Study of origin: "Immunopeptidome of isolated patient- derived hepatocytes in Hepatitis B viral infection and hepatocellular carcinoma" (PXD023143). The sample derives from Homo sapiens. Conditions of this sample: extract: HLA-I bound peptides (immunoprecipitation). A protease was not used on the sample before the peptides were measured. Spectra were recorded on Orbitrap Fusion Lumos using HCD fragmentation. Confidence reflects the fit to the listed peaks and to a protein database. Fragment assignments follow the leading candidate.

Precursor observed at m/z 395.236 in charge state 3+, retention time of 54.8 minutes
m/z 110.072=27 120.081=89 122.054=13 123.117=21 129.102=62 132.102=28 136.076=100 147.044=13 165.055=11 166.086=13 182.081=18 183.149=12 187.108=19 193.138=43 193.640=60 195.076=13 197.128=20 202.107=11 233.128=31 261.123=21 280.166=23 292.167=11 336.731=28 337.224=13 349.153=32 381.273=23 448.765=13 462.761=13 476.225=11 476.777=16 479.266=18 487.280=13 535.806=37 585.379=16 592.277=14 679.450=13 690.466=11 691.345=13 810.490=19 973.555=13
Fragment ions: [(132.102, "y1"), (136.076, "immonium Y"), (183.149, "a2"), (487.280, "y7++"), (535.806, "y8++"), (679.450, "y5"), (810.490, "y6"), (973.555, "y7")]
Top candidate: IPYMKKYKI [0.99]
PTMs: none
Bonds covered: 5 of 8
Protein match: Methylsterol monooxygenase 1 (MSMO1, Q15800)
Taxon: Homo sapiens
Observed mass: 1182.686 Da
Stretches of unproven order: K5-K8